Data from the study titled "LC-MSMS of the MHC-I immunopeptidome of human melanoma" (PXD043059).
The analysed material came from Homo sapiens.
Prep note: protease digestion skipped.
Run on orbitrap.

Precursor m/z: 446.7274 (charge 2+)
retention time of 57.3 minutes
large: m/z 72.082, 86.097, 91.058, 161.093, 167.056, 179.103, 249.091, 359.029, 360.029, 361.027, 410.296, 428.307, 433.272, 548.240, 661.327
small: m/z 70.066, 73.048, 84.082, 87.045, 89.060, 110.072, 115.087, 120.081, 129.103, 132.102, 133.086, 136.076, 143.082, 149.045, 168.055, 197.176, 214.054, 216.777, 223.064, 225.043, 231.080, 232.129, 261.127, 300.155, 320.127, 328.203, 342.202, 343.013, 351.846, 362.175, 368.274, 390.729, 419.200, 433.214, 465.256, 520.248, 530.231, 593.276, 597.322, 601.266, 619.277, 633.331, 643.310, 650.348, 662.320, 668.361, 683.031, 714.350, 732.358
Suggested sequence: TM(+15.99)IGEIAAA [almost certain]
Modifications: oxidation on M2
Precursor mass error: +3.4 ppm
Intensity explained: 34%
Bonds covered: 6 of 8
Measured neutral mass: 891.440 Da
Fragment annotation: 86.10 is L/I immonium; 143.08 is y2-H2O; 161.09 is y2; 231.08 is b2-H2O; 232.13 is y3; 249.09 is b2; 300.16 is int IGE; 362.18 is b3; 419.20 is b4; 520.25 is a5; 530.23 is b5-H2O; 548.24 is b5; 597.32 is b6-CH4SO; 633.33 is a6; 643.31 is b6-H2O; 661.33 is b6; 668.36 is b7-CH4SO; 714.35 is b7-H2O; 732.36 is b7